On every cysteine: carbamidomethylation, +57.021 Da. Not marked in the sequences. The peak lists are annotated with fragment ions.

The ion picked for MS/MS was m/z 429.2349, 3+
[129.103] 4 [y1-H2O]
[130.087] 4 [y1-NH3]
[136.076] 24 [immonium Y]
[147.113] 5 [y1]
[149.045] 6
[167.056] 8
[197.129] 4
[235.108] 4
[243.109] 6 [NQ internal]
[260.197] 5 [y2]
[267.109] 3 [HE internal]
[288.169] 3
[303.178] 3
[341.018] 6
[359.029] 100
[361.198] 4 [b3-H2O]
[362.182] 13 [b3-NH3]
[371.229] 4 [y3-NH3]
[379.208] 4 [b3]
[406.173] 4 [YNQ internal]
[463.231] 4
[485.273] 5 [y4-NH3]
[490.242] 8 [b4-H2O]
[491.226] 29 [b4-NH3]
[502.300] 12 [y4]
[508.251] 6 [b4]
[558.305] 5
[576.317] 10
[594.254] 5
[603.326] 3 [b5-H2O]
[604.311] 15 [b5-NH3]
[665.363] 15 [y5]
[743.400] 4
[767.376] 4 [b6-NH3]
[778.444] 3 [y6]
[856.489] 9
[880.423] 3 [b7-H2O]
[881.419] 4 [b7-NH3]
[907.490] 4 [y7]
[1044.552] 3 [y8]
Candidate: QIHEIYNQIK
Match confidence: 99%
Close rivals: n/a
Chemical formula: C58H92N16O17
Monoisotopic mass: 1284.6826 Da
Mass error: +0.2 ppm
Bond coverage: 7 of 9
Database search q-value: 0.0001
From protein: Succinate dehydrogenase [ubiquinone] flavoprotein subunit, mitochondrial (LOC113493067, A0A7E5VEH7)
Location: 530-539
Organism: Trichoplusia ni
Observed mass: 1284.683 Da

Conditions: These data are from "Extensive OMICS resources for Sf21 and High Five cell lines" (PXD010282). The study's record names Spodoptera frugiperda and Trichoplusia ni. Conditions of this sample: strain: High Five; material: cells; extract: tryptic peptides, high pH reversed-phase prefractionated; method: MaxQuant Andromeda peak list, HCD FTMS. Peptides were produced with trypsin as the protease. Charge deconvolution was applied to those fragments whose charge was readable.